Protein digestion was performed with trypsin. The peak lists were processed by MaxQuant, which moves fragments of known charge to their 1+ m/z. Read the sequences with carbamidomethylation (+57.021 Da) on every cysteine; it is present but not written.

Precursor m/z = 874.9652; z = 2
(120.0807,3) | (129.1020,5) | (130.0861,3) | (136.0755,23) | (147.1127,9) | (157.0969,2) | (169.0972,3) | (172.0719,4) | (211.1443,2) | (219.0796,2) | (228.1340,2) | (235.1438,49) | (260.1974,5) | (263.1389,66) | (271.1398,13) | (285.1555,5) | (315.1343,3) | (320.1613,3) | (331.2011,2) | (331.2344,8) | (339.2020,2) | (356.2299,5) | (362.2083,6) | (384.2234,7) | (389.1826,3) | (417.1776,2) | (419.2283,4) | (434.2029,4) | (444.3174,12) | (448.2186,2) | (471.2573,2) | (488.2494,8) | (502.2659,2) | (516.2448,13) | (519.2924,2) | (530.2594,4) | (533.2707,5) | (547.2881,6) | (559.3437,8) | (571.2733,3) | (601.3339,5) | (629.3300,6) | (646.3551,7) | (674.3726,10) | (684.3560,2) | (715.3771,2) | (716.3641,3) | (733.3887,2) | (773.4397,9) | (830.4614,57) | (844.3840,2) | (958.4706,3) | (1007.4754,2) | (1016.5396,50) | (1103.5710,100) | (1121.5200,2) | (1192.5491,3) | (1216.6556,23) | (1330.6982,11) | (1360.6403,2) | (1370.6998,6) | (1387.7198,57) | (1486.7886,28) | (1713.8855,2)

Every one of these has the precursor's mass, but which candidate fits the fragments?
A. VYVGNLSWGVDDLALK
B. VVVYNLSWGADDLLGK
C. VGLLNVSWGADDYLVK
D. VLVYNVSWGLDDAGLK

Answer: A

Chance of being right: 0.99
Peak identities: 147.1127 y1, 260.1974 y2, 331.2344 y3, 444.3174 y4, 559.3437 y5, 674.3726 y6, 773.4397 y7, 830.4614 y8, 1016.5396 y9, 1103.5710 y10, 1216.6556 y11, 1330.6982 y12, 1387.7198 y13, 1486.7886 y14, 263.1389 b2, 362.2083 b3, 419.2283 b4, 533.2707 b5, 646.3551 b6, 733.3887 b7, 129.1020 y1-18, 130.0861 y1-17, 1370.6998 y13-17, 516.2448 b5-17, 629.3300 b6-17, 715.3771 b7-18, 716.3641 b7-17, 958.4706 b9-18, 235.1438 a2, 157.0969 int(VG), 172.0719 int(GN), 228.1340 int(NL), 271.1398 int(VGN), 285.1555 int(GNL), 320.1613 int(YVG), 384.2234 int(VGNL), 434.2029 int(YVGN), 136.0755 immonium Y